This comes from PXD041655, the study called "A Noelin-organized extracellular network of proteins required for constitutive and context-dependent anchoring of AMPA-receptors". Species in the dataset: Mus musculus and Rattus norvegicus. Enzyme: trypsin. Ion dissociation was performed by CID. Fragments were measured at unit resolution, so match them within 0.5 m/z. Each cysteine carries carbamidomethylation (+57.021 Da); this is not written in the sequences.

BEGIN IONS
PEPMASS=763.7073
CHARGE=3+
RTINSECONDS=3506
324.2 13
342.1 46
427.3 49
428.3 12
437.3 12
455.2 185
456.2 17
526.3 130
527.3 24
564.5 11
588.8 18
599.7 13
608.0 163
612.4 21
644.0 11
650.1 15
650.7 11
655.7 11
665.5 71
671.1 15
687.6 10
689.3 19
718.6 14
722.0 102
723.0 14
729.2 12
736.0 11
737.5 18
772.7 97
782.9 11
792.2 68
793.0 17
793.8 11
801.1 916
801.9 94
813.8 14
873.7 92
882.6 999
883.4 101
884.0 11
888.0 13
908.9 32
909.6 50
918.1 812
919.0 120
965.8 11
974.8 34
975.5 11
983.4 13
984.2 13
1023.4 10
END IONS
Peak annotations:
| m/z | ion |
|---|---|
| 342.1 | b3+ |
| 427.3 | a4+ |
| 455.2 | b4+ |
| 456.2 | b4+ 13C |
| 526.3 | b5+ |
| 527.3 | b5+ 13C |
| 608.0 | y10++ |
| 612.4 | y16+++ |
| 665.5 | y11++ |
| 722.0 | y12++ |
| 772.7 | y13++ |
| 801.1 | y14++ |
| 882.6 | y15++ |
| 908.9 | y16-H2O++ |
| 918.1 | y16++ |
| 974.8 | y17++ |
Suggested sequence: [Gln->pyro-Glu]-QTEIAYGTLDSGSTKEFFRR [0.99]
Modified residues: cyclisation to pyroglutamate on the N-terminus
Molecular formula: C101H153N27O34
Calculated monoisotopic mass: 2288.1073 Da
Mass error: -3.2 ppm
Share of listed intensity explained: 80%
Bond coverage: 8 of 19
Measured neutral mass: 2288.100 Da
Stretches of unproven order: Q1-E3, S11-R20